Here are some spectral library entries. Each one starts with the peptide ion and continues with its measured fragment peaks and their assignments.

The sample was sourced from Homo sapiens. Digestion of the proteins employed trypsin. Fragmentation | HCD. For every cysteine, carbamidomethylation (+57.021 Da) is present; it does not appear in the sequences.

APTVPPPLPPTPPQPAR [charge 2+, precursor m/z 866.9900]
- 126.055,2.6
- 169.097,4.9 <b2+>
- 195.112,1.8 <internal-PP>
- 226.117,1.5 <internal-PQ>
- 252.133,13.6 <b3-H2O+>
- 255.145,1.3
- 270.144,10.2 <b3+>
- 280.164,2.2 <internal-PTV-H2O>
- 284.009,1.2
- 298.175,2.9 <internal-PTV>
- 308.195,2.0 <internal-PPL>
- 323.207,6.0
- 325.186,2.6
- 333.190,2.0
- 341.218,8.5 <a4+>
- 349.183,1.5
- 351.200,13.1 <b4-H2O+>
- 369.211,8.7 <b4+>
- 377.253,2.2
- 405.248,15.0 <internal-PPPL>
- 448.252,2.2 <b5-H2O+>
- 480.765,23.3 <y9++>
- 486.289,1.4
- 585.833,2.4 <y11++>
- 634.359,37.1 <y12++>
- 665.366,2.4 <y6+>
- 682.885,100.0 <y13++>
- 733.352,1.8
- 747.715,1.3
- 773.932,1.7 <y15-H2O++>
- 863.471,2.8 <y8+>
- 958.527,1.5
- 960.522,28.3 <y9+>
- 1014.075,1.7
- 1073.633,1.6
- 1170.649,10.6 <y11+>
- 1171.667,5.5
- 1267.709,15.8 <y12+>
- 1364.764,48.9 <y13+>
- 1644.582,1.6
Assignment confidence: secure